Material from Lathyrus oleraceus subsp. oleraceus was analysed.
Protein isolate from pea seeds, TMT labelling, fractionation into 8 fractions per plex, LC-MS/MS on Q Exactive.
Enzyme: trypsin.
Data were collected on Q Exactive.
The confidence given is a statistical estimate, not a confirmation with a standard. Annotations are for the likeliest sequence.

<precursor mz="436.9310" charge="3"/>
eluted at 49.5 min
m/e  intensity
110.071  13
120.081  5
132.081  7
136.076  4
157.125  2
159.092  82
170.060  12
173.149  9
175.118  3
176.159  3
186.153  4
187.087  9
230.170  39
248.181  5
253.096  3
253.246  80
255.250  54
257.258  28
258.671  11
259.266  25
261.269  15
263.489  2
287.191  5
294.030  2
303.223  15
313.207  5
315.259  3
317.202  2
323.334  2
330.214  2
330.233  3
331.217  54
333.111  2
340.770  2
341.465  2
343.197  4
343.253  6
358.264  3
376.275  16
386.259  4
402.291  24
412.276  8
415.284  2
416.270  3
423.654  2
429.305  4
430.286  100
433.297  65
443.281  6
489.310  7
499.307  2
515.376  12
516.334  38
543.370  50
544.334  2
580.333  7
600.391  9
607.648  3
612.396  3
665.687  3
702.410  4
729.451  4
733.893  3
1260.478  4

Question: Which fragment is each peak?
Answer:
| m/z | ion |
|---|---|
| 376.28 | y1+ |
| 433.30 | y2+ |
| 580.33 | y3+ |
| 331.22 | b1+ |
| 430.29 | b2+ |
| 543.37 | b3+ |
| 729.45 | b4+ |
| 358.26 | y1-H2O+ |
| 415.28 | y2-H2O+ |
| 416.27 | y2-NH3+ |
| 516.33 | y3-CH4SO+ |
| 702.41 | y4-CH4SO+ |
| 412.28 | b2-H2O+ |
| 303.22 | a1+ |
| 402.29 | a2+ |
| 515.38 | a3+ |
| 159.09 | immonium W |
| 230.17 | cleaved tag |

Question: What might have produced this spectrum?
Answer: (+229.16)-TVIWM(+15.99)GK(+229.16) (confidence 99%)